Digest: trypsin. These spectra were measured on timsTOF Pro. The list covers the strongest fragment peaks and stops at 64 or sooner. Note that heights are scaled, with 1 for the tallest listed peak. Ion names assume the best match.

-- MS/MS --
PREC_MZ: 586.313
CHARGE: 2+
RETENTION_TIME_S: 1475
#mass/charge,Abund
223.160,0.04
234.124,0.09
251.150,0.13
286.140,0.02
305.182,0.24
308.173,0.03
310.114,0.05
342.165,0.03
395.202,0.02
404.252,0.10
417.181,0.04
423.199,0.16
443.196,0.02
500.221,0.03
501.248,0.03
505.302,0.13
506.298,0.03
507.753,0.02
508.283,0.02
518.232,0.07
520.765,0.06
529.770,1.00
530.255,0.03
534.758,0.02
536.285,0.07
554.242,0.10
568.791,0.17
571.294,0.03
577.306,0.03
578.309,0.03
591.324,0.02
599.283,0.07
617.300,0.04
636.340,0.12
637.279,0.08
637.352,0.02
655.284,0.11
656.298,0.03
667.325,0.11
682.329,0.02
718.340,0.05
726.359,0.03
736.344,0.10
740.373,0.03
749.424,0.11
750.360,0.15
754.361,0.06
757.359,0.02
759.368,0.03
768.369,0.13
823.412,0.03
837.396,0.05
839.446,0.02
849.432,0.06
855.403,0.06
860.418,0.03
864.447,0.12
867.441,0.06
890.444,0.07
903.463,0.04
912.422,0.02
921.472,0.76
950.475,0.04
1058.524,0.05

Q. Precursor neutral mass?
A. 1170.611 Da, from (m/z − 1.00728) × 2.

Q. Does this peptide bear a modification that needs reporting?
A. Negative.

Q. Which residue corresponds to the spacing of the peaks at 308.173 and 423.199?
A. That is a gap of 115.026, so it matches aspartate (D) (residue mass 115.027).

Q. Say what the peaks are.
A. 305.182 is y3 +TGK, 404.252 is y4 +V, 505.302 is y5 +T, 636.340 is y6 +M, 749.424 is y7 +I, 864.447 is y8 +D, 921.472 is y9 +G, 1058.524 is y10 +H, 529.770 is y10 2+, 251.150 is b2 +IH, 308.173 is b3 +G, 423.199 is b4 +D, 536.285 is b5 +I, 667.325 is b6 +M, 768.369 is b7 +T, 867.441 is b8 +V, 903.463 is y9-H2O, 520.765 is y10-H2O 2+, 750.360 is b7-H2O, 849.432 is b8-H2O, 950.475 is b9-H2O, 395.202 is a4, 740.373 is a7, 839.446 is a8, 577.306 is p-H2O 2+, 286.140 is internal GDI, 310.114 is internal HGD, 417.181 is internal GDIM

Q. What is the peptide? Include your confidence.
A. IHGDIMTVTGK, very high

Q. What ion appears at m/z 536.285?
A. You are looking at b5 at m/z 536.285, which corresponds to the first 5 residues (IHGDI), charge 1+.

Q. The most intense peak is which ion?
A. You are looking at y10 2+ at m/z 529.770, which corresponds to the last 10 residues (HGDIMTVTGK), charge 2+.